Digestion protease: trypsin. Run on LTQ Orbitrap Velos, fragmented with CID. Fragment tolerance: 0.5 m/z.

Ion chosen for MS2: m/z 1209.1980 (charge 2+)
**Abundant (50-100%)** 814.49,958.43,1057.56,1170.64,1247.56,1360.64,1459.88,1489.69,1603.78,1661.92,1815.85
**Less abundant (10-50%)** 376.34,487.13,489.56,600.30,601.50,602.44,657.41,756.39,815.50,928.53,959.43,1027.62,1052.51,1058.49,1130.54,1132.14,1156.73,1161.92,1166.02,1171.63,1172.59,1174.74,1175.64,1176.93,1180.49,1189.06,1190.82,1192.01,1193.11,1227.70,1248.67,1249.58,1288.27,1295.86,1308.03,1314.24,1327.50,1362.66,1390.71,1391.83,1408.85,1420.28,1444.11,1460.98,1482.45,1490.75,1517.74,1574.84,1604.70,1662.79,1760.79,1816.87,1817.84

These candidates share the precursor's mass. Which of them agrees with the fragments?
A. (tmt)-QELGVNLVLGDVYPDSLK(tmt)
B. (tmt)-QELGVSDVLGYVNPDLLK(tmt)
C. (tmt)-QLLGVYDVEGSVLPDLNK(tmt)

Answer B: (tmt)-QELGVSDVLGYVNPDLLK(tmt). Matched b and y ions per candidate: 10 for A, 26 for B and 7 for C.

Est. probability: 99%
Peak annotations: 376.34 (y1) | 602.44 (y3) | 814.49 (y5) | 928.53 (y6) | 1027.62 (y7) | 1247.56 (y9) | 1360.64 (y10) | 1459.88 (y11) | 1574.84 (y12) | 1661.92 (y13) | 1817.84 (y15) | 487.13 (b2) | 600.30 (b3) | 657.41 (b4) | 756.39 (b5) | 958.43 (b7) | 1057.56 (b8) | 1170.64 (b9) | 1227.70 (b10) | 1390.71 (b11) | 1489.69 (b12) | 1603.78 (b13) | 1815.85 (b15) | 815.50 (y5 13C) | 959.43 (b7 13C) | 1058.49 (b8 13C) | 1171.63 (b9 13C) | 1248.67 (y9 13C) | 1391.83 (b11 13C) | 1460.98 (y11 13C) | 1490.75 (b12 13C) | 1604.70 (b13 13C) | 1662.79 (y13 13C) | 1816.87 (b15 13C)